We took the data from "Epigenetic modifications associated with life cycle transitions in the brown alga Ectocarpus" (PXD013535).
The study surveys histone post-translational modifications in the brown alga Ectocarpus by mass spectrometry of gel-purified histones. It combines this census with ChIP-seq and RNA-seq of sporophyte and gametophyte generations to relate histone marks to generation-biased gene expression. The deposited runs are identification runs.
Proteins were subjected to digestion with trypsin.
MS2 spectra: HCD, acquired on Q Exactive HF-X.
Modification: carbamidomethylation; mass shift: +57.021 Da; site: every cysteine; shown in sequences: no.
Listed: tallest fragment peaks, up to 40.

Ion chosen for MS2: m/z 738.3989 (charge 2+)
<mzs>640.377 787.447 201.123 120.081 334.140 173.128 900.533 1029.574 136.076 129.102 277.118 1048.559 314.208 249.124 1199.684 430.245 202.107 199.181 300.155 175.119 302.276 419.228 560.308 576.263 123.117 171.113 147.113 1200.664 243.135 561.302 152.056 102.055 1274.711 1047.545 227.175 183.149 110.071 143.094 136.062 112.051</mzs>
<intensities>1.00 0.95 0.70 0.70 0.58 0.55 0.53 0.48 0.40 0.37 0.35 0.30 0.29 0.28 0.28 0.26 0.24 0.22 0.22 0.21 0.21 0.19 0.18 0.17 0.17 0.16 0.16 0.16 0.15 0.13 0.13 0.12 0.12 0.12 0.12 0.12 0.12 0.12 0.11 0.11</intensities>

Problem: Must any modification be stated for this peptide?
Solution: No.

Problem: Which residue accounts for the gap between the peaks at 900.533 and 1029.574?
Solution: A gap of 129.041 fits glutamate (E), residue mass 129.043.

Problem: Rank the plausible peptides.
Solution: FEGLEIFPIPASR [very high]

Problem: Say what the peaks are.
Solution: immonium E = 102.055 | immonium F = 120.081 | internal-GL = 171.113 | y1 = 175.119 | internal-LE = 243.135 | a2 = 249.124 | b2 = 277.118 | internal-EGL = 300.155 | b3 = 334.140 | y4 = 430.245 | b5 = 576.263 | y6 = 640.377 | y7 = 787.447 | y8 = 900.533 | y9 = 1029.574 | y11 = 1199.684

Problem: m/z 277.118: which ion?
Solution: The peak at m/z 277.118 belongs to b2, i.e. the first 2 residues (FE), charge 1+.